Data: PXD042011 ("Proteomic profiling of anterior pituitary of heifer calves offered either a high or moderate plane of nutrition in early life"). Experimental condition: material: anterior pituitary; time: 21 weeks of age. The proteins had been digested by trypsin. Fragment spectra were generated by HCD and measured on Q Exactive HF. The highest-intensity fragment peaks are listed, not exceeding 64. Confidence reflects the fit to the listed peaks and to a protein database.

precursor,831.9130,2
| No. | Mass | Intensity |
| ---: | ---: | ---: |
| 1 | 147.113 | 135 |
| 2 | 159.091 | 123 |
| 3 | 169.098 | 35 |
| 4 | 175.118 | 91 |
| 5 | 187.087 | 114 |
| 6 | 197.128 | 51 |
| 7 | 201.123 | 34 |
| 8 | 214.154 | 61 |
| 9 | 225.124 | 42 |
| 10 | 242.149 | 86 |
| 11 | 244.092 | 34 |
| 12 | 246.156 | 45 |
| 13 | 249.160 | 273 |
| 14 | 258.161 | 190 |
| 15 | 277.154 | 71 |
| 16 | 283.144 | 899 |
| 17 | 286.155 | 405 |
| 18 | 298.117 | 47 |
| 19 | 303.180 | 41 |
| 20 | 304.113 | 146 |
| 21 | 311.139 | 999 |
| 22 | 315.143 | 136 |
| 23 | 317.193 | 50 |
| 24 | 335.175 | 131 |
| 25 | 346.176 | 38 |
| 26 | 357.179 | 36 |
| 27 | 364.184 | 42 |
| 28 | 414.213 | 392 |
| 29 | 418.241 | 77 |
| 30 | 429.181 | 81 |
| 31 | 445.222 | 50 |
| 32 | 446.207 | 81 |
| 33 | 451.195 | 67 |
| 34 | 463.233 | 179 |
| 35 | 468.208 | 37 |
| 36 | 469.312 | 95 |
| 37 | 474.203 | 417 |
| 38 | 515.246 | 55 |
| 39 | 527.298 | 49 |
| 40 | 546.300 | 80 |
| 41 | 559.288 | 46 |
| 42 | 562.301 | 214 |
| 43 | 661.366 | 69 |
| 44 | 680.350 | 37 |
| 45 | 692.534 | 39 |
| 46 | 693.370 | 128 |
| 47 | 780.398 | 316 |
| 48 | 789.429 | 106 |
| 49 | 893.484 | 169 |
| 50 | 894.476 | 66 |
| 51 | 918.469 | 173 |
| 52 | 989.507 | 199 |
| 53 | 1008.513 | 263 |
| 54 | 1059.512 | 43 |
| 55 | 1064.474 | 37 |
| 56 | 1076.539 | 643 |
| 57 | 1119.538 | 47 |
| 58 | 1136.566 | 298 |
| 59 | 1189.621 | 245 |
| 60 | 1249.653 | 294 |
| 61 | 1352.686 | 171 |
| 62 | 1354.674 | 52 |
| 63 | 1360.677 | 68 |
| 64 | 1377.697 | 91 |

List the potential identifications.
YFYISAEQVVQGMK 99%

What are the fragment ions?
y1 (147.11), internal IS (201.12), internal YI-CO (249.16), internal YI (277.15), a2 (283.14), b2 (311.14), y3 (335.18), internal YIS-H2O (346.18), internal EQV (357.18), internal YIS (364.18), y4-H2O (445.22), a3 (446.21), y4 (463.23), b3 (474.20), y5 (562.30), y6 (661.37), y7 (789.43), y8 (918.47), y9 (989.51), y10-NH3 (1059.51), y10 (1076.54), y11 (1189.62), y12 (1352.69)

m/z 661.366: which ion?
The ion y6 accounts for m/z 661.366: the last 6 residues (VVQGMK), charge 1+.

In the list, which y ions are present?
y1, y3, y4, y5, y6, y7, y8, y9, y10, y11 and y12.

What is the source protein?
Thioredoxin domain-containing protein 12 (TXNDC12, Q5E936), residues 139 to 152.

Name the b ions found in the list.
b2 and b3.